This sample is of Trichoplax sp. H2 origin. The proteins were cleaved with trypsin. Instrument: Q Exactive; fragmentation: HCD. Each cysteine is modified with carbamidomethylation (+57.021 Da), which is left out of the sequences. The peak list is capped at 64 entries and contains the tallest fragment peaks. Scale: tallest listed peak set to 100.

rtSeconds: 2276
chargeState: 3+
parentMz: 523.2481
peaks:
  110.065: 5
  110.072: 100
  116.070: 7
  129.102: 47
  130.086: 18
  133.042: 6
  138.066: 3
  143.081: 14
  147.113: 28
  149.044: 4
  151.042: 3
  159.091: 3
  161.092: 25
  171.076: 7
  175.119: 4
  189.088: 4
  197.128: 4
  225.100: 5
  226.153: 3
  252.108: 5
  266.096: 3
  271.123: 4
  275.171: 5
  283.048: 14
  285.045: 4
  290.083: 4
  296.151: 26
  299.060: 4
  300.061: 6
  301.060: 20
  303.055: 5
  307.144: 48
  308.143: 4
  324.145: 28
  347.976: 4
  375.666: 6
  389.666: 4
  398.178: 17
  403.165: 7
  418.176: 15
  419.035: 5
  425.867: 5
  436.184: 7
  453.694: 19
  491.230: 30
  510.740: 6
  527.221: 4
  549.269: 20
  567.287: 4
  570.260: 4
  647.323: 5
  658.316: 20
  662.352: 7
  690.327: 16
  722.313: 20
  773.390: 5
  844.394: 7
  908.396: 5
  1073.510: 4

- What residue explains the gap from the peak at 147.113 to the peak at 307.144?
  The difference is 160.031, which corresponds to cysteine (C) with carbamidomethylation, residue mass 160.031.

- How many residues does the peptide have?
  13 residues long.

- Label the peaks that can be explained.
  {"147.113": "y1", "307.144": "y2", "436.184": "y3", "549.269": "y4", "662.352": "y5", "690.327": "y11^2", "189.088": "b2", "527.221": "b5", "389.666": "b7^2", "453.694": "b8^2", "129.102": "y1-H2O", "130.086": "y1-NH3", "418.176": "y3-H2O", "773.390": "y6-NH3", "171.076": "b2-H2O", "161.092": "a2", "225.100": "internal-SH", "252.108": "internal-HN", "290.083": "internal-EC", "403.165": "internal-IEC", "110.072": "immonium H", "133.042": "immonium C(cam)"}

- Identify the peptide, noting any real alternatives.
  TSSHNNHQIIECK 0.99

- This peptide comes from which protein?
  Enolase (TRIADDRAFT_64127, B3S3I5, Trichoplax adhaerens), residues 121 to 133.

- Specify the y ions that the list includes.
  y1, y2, y3, y4, y5 and y11.

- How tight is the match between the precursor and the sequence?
  The calculated m/z comes out at 523.2476, for an error of +1.0 ppm.

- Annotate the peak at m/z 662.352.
  Peak m/z 662.352 -> y5: the last 5 residues (IIECK), charge 1+.